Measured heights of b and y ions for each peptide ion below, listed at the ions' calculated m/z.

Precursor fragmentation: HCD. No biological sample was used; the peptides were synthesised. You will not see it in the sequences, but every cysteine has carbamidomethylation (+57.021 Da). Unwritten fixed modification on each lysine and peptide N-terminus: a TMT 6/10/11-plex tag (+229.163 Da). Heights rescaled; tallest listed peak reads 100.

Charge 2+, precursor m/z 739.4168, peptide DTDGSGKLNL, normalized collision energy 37
345.197,60% = b1
446.245,11% = b2
560.306,18% = b7++
561.272,100% = b3
616.848,14% = b8++
618.293,4% = b4
673.869,28% = b9++
773.508,6% = y5
860.540,5% = y6
917.562,68% = y7
1032.589,11% = y8
1133.636,21% = y9

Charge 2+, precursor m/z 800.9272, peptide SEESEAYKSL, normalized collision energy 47
132.102,1% = y1
317.202,82% = b1
446.245,78% = b2
575.287,66% = b3
576.392,24% = y3
662.319,47% = b4
691.864,1% = b8++
739.455,12% = y4
791.362,100% = b5
810.492,8% = y5
862.399,48% = b6
939.535,2% = y6
1025.463,12% = b7

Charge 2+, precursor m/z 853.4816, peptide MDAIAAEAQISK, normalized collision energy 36
361.211,21% = b1
376.276,43% = y1
463.308,59% = y2
476.238,100% = b2
547.275,71% = b3
576.392,28% = y3
660.359,61% = b4
704.450,17% = y4
731.396,49% = b5
775.488,28% = y5
802.433,31% = b6
904.530,19% = y6
931.476,28% = b7
975.567,21% = y7
1002.513,21% = b8
1046.604,28% = y8
1130.571,19% = b9
1159.688,7% = y9
1230.725,11% = y10
1243.655,8% = b10
1330.687,2% = b11
1345.752,6% = y11

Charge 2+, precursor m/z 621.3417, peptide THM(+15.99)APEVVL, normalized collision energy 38
132.102,2% = y1
231.170,9% = y2
331.218,3% = b1
343.678,68% = b4++
392.205,11% = b5++
456.726,100% = b6++
468.277,18% = b2
506.260,14% = b7++
615.312,15% = b3
686.349,32% = b4
912.445,7% = b6
1011.513,3% = b7

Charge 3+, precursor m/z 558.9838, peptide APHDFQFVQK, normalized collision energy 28
252.671,3% = y2++
268.163,7% = b3++
301.207,3% = b1
302.205,4% = y3++
325.677,49% = b4++
375.739,2% = y4++
376.276,21% = y1
398.260,1% = b2
399.211,29% = b5++
439.768,2% = y5++
463.240,100% = b6++
504.334,54% = y2
535.319,6% = b3
536.774,51% = b7++
586.309,13% = b8++
603.403,26% = y3
650.346,8% = b4
750.471,17% = y4
797.414,4% = b5
878.530,4% = y5
925.473,2% = b6
1025.598,1% = y6
1072.541,1% = b7

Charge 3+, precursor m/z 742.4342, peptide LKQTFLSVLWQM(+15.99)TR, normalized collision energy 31
175.119,48% = y1
276.167,6% = y2
343.254,35% = b1
350.760,14% = b2++
414.789,24% = b3++
423.202,4% = y3
425.716,6% = y6++
465.313,49% = b4++
538.847,71% = b5++
551.261,14% = y4
595.389,100% = b6++
638.905,85% = b7++
688.439,89% = b8++
699.366,15% = y11++
737.340,29% = y5
744.981,99% = b9++
838.021,21% = b10++
850.424,38% = y6
902.050,14% = b11++
942.024,9% = y13++
949.492,11% = y7
975.568,5% = b12++
1026.092,6% = b13++
1036.524,49% = y8
1076.687,5% = b5
1149.609,16% = y9
1189.771,4% = b6
1296.677,11% = y10
1488.955,5% = b9

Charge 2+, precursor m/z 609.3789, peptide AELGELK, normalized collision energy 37
301.207,52% = b1
376.276,79% = y1
430.250,100% = b2
489.360,61% = y2
543.334,39% = b3
600.355,39% = b4
618.402,16% = y3
675.424,67% = y4
729.398,79% = b5
788.508,47% = y5
842.482,32% = b6
917.551,36% = y6

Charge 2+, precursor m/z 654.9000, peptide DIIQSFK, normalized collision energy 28
345.197,100% = b1
376.276,53% = y1
458.281,95% = b2
523.344,32% = y2
571.365,89% = b3
610.376,68% = y3
699.424,47% = b4
738.435,63% = y4
786.456,21% = b5
851.519,47% = y5
933.524,11% = b6
964.603,26% = y6

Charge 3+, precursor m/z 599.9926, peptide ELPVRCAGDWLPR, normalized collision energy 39
175.119,23% = y1
272.172,23% = y2
359.213,20% = b1
385.256,6% = y3
412.763,8% = b5++
472.297,39% = b2
492.779,3% = b6++
556.808,3% = b8++
569.350,4% = b3
571.335,56% = y4
614.321,100% = b9++
615.314,24% = y10++
663.840,4% = y11++
668.418,7% = b4
686.362,3% = y5
707.361,15% = b10++
720.382,8% = y12++
743.383,7% = y6
763.903,6% = b11++
814.421,6% = y7
824.519,3% = b5
974.451,6% = y8
1227.635,1% = b9